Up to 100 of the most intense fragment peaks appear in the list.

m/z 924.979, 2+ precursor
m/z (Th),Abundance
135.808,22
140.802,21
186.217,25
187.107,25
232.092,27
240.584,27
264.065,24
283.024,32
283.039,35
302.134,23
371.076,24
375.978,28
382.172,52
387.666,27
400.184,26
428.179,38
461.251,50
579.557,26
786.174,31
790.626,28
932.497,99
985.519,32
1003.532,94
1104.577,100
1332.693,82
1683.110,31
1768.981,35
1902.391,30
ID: VSSGSVDITAPLNFWAGK
P(correct): 90%
Also possible: none close
Modifications: none
Chemical formula: C84H129N21O26
Matched intensity: 48%
Backbone bonds with an ion: 6 of 17
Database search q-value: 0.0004
Source protein: Aldehyde dehydrogenase 9 family, member A1b (aldh9a1b, A0A671UQF3)
Location: 29-46
Neutral mass: 1847.943 Da
Order not fixed by the main ion series: V1-S2, S3-V6, D7-I8, P11-F14, W15-K18
Assigned peaks:
187.107 b2
232.092 internal SSG
302.134 internal SVD
400.184 b5-H2O
461.251 y4
932.497 y8
1003.532 y9
1104.577 y10
1332.693 y12

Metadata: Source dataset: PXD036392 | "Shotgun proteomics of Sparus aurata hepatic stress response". Sample: Sparus aurata. The protein sample was treated with trypsin for digestion. These spectra were measured on Q Exactive.